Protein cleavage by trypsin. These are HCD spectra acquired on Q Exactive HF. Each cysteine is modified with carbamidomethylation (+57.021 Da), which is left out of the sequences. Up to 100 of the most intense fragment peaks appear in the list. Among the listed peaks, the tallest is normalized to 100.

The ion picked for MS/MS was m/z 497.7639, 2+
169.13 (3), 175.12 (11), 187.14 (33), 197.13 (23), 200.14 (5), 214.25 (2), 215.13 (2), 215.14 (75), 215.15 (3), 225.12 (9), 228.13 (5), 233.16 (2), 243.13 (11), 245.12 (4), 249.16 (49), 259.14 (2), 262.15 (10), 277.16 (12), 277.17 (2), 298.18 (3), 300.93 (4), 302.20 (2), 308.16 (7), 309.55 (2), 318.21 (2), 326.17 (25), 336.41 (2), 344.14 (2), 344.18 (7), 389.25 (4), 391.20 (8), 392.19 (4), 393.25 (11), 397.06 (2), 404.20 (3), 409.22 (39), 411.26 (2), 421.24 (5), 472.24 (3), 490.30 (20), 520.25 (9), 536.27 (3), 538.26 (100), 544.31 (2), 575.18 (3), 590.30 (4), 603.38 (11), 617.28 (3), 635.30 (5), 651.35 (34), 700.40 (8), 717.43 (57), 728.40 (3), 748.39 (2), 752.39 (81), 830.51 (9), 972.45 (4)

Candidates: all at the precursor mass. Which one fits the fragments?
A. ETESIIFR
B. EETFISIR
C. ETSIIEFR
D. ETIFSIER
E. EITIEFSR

It's E: EITIEFSR. The number of matched b and y ions is 1 for A, 1 for B, 2 for C, 4 for D and 8 for E.

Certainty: high
Ions assigned: [(538.26, "y4"), (752.39, "y6"), (215.14, "a2"), (409.22, "y3"), (651.35, "y5"), (243.13, "b2"), (175.12, "y1"), (262.15, "y2"), (225.12, "b2-H2O"), (520.25, "y4-H2O"), (344.18, "b3"), (392.19, "y3-NH3"), (245.12, "y2-NH3")]
Apparently also in the isolation window: YLNITLTR, charge 2, m/z 497.29; its peaks: b2 277.16, y3 389.25, b3 391.20, y4 490.30, y5 603.38, y6 717.43, y7 830.51